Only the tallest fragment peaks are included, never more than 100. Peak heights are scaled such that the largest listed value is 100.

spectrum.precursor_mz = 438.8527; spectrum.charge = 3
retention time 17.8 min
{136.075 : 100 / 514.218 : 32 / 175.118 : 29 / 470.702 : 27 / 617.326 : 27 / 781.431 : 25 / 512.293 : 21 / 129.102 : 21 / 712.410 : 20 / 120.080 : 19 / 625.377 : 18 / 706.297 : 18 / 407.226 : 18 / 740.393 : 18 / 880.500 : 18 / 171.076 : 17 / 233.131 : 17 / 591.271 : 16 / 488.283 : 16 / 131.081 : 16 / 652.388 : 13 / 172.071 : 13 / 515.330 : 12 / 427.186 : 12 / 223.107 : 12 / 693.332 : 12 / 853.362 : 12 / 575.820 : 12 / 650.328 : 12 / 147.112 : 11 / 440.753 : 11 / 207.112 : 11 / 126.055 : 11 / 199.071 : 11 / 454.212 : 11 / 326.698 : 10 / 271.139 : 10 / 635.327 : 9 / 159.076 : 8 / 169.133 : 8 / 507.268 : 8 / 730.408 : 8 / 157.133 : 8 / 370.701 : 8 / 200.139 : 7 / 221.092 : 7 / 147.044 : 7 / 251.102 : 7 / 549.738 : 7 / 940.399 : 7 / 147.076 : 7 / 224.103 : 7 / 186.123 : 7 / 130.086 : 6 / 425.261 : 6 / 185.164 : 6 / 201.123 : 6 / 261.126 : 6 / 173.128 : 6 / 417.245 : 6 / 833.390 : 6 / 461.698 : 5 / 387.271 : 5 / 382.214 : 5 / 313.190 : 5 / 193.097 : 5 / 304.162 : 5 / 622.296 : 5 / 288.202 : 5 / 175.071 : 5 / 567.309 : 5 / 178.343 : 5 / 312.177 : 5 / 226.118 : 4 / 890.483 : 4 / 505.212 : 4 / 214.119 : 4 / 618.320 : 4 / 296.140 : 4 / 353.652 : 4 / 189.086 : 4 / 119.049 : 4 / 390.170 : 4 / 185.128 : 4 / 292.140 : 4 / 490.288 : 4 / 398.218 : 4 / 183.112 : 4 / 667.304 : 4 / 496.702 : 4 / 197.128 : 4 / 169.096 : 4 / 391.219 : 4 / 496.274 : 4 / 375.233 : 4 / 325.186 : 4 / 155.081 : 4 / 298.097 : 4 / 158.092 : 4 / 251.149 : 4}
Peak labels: y_1 +K (147.11) | y_3 +C(cam)F (454.21) | y_4 +H (591.27) | y_4^2+ (296.14) | y_5 +D (706.30) | y_5^2+ (353.65) | y_6 +F (853.36) | y_6^2+ (427.19) | y_7 +S (940.40) | y_7^2+ (470.70) | y_8^2+ +S (514.22) | y_9^2+ +A (549.74) | y_1-18 (129.10) | y_1-17 (130.09) | y_7-18^2+ (461.70) | y_8-18^2+ (505.21) | b_2-18 (199.07) | a_2 (189.09) | F immonium (120.08)
Match: ESASSFDHC(cam)FK
How sure: secure, 99%
Elemental formula: C56H79N15O20S; Matched intensity: 23%; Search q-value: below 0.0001; Precursor neutral mass: 1313.536 Da; Stretches of unproven order: E1-S2, C9-F10

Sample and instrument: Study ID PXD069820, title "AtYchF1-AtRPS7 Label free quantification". Sampled organism(s): Arabidopsis thaliana. The sample: material: whole seedlings; time: 11 days old. The digesting enzyme was trypsin. Run on Orbitrap Fusion Lumos, fragmented with HCD.